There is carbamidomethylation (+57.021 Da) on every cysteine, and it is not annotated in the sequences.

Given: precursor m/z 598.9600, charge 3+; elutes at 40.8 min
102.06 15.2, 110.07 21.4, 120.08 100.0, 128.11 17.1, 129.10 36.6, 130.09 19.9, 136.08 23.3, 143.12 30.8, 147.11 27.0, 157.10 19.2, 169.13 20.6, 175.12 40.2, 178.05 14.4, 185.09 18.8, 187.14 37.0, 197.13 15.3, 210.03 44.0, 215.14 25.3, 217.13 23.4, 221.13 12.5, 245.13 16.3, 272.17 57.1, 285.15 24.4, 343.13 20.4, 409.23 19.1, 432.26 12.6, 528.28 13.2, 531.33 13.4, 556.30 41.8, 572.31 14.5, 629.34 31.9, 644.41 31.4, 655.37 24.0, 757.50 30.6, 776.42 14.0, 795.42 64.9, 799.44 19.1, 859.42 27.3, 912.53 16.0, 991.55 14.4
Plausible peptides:
1) FPSSFSSPVGM[+15.9949]VFHPR | 99%
Chemical formula: C83H119N21O22S; Explained intensity: 43%; Bonds covered: 8 of 15; Protein: Cation channel sperm-associated auxiliary subunit beta (CATSPERB, Q9H7T0); Protein positions: 404-419; Observed mass: 1793.858 Da; Stretches of unproven order: F1-P2, S3-S7, P8-V9, G10-M11
Fragment annotation:
102.06 15.2 unassigned, 110.07 21.4 imm(H), 120.08 100.0 imm(F), 128.11 17.1 unassigned, 129.10 36.6 unassigned, 130.09 19.9 unassigned, 136.08 23.3 unassigned, 143.12 30.8 unassigned, 147.11 27.0 unassigned, 157.10 19.2 unassigned, 169.13 20.6 unassigned, 175.12 40.2 y1, 178.05 14.4 unassigned, 185.09 18.8 unassigned, 187.14 37.0 unassigned, 197.13 15.3 unassigned, 210.03 44.0 unassigned, 215.14 25.3 unassigned, 217.13 23.4 a2, 221.13 12.5 unassigned, 245.13 16.3 b2, 272.17 57.1 y2, 285.15 24.4 unassigned, 343.13 20.4 unassigned, 409.23 19.1 y3, 432.26 12.6 unassigned, 528.28 13.2 y9^2+, 531.33 13.4 unassigned, 556.30 41.8 y4, 572.31 14.5 unassigned, 629.34 31.9 unassigned, 644.41 31.4 unassigned, 655.37 24.0 y5, 757.50 30.6 unassigned, 776.42 14.0 unassigned, 795.42 64.9 y7-CH4SO, 799.44 19.1 unassigned, 859.42 27.3 y7, 912.53 16.0 unassigned, 991.55 14.4 y9-CH4SO

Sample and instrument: Sampled organism(s): Homo sapiens. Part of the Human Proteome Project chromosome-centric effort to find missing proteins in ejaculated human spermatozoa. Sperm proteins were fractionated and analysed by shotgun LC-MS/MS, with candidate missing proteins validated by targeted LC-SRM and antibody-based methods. Sample conditions: material: ejaculated spermatozoa. The proteins had been digested by trypsin. Peptide fragmentation: HCD.